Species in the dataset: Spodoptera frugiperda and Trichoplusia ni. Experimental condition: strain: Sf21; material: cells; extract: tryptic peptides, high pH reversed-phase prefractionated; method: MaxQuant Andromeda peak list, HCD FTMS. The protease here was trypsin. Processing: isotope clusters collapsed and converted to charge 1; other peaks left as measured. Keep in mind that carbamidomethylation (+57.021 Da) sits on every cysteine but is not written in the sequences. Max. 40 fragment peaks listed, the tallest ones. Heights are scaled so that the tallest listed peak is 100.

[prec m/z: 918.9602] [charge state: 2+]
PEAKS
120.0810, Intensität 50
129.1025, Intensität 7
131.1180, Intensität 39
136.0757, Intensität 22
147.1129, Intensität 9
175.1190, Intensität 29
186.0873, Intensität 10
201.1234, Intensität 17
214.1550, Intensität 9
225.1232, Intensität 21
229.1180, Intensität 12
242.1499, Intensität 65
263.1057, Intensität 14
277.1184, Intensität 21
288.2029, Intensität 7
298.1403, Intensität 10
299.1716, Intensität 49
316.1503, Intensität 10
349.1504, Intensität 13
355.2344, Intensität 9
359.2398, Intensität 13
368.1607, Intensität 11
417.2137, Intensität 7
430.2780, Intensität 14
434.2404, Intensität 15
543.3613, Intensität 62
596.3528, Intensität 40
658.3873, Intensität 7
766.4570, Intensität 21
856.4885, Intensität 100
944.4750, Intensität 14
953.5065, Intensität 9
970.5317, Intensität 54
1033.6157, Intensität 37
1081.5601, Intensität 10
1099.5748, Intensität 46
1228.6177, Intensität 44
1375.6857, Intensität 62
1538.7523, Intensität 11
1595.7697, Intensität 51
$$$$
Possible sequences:
  LQGYFEENPTDLAALR [99%]
PTMs: none; Theoretical neutral mass: 1835.9054 Da; Precursor error: +0.3 ppm; Cleavages seen: 13 of 15; Stretches of unproven order: L1-Q2, P9-T10
Annotated peaks: 120.0810 = Imm-F; 136.0757 = Imm-Y; 175.1190 = y1; 186.0873 = internal QG; 201.1234 = internal DL-CO; 214.1550 = a2; 225.1232 = b2-NH3; 229.1180 = internal DL; 242.1499 = b2; 277.1184 = internal FE; 288.2029 = y2; 299.1716 = b3; 349.1504 = internal QGY; 359.2398 = y3; 368.1607 = internal GYF; 430.2780 = y4; 543.3613 = y5; 658.3873 = y6; 856.4885 = y8; 953.5065 = y9-NH3; 970.5317 = y9; 1081.5601 = y10-H2O; 1099.5748 = y10; 1228.6177 = y11; 1375.6857 = y12; 1538.7523 = y13; 1595.7697 = y14